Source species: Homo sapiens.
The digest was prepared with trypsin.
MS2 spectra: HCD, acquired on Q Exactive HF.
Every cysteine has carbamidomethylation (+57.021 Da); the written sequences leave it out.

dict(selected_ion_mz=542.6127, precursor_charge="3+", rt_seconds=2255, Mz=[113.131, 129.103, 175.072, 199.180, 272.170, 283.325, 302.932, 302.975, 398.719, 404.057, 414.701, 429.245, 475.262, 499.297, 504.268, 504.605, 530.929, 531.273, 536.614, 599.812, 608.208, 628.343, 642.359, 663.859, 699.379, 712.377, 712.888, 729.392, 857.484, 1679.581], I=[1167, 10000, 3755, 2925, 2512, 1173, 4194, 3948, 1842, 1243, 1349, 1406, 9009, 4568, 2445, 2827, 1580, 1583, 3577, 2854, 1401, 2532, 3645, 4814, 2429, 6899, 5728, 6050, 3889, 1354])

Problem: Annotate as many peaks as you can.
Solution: y2 +PR at 272.17, y5 +GGL at 499.30, y6 +E at 628.34, y7 +A at 699.38, y11(2+) at 599.81, y12(2+) +K at 663.86, y13(2+) +P at 712.38, y13(3+) at 475.26, y14(3+) +S at 504.27, b7(2+) at 414.70, a2 at 175.07, precursor-H2O(3+) at 536.61, y14(3+) isotope at 504.61

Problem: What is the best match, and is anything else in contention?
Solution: DSPKDREVAEGGLPR
How sure: 0.99